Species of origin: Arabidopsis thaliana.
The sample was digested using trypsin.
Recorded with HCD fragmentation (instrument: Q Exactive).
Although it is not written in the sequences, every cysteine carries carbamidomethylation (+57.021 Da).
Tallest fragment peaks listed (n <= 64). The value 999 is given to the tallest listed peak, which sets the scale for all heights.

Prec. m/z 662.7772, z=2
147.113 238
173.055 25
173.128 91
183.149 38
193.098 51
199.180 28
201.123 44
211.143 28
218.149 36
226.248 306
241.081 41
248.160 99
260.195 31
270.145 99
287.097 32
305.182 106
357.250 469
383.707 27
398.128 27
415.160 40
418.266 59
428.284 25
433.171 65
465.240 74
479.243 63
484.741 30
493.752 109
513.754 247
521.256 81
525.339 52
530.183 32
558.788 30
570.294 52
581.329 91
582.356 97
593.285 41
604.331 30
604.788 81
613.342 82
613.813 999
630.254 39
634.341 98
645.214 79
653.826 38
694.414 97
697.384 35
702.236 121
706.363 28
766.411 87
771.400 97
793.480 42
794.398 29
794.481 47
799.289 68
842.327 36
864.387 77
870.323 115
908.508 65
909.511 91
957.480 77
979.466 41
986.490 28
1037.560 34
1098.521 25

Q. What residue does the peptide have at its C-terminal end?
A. Lysine [K].

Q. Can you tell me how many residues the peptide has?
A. The peptide has 12 residues.

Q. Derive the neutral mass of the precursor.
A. 1323.540 Da. Working: subtract the proton mass 1.00728 from the m/z, then multiply by 2.

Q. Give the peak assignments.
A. {"y3": 357.250, "y1": 147.113, "b7-98": 702.236, "b9-98": 870.323, "y10-98^2+": 493.752, "y6": 582.356, "y8-98": 766.411, "b6-98": 645.214, "y8": 864.387, "y9-98^2+": 465.240, "b8-98": 799.289, "y5": 525.339, "b2": 241.081, "y7": 697.384, "b5-98": 530.183, "y2": 260.195, "y10-98": 986.490, "y8-98^2+": 383.707, "y4": 428.284}

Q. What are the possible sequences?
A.
- (pyro)-QEGYS(ph)DGPAPLK: 99%

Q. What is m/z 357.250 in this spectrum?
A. The peak at m/z 357.250 is assigned to y3, which represents the last 3 residues (PLK), charge 1+.